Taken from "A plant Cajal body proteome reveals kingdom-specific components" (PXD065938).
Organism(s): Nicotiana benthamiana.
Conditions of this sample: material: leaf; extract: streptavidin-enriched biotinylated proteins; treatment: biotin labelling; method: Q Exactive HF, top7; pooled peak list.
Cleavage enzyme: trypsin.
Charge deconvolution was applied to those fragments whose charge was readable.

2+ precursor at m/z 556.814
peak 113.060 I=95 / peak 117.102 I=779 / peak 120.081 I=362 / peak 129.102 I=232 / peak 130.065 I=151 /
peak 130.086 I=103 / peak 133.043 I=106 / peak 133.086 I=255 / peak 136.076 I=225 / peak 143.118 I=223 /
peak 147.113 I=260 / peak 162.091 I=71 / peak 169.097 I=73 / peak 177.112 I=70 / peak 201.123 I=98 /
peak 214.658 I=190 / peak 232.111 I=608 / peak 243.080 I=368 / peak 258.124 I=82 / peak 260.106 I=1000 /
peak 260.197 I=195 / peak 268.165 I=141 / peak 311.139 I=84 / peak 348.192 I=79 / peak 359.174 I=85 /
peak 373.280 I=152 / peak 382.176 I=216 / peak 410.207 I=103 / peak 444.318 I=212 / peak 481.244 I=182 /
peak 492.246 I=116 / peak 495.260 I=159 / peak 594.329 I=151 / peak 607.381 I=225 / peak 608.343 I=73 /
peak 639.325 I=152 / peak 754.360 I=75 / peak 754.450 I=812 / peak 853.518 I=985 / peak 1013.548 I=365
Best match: VC[+57.0215]VFYALLK
Chance of being right: 99%
Next best: none in contention
Mods: carbamidomethylation on C2
Formula: C54H85N11O12S
Share of listed intensity explained: 68%
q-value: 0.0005
Marked peaks: 120.081 immonium F, 129.102 y1-H2O, 130.086 y1-NH3, 133.043 immonium C(cam), 136.076 immonium Y, 147.113 y1, 232.111 a2, 260.106 b2, 260.197 y2, 311.139 internal-FY, 348.192 internal-YAL, 359.174 b3, 373.280 y3, 382.176 internal-FYA, 410.207 internal-VFY, 444.318 y4, 481.244 internal-VFYA, 495.260 internal-FYAL, 607.381 y5, 754.450 y6, 853.518 y7, 1013.548 y8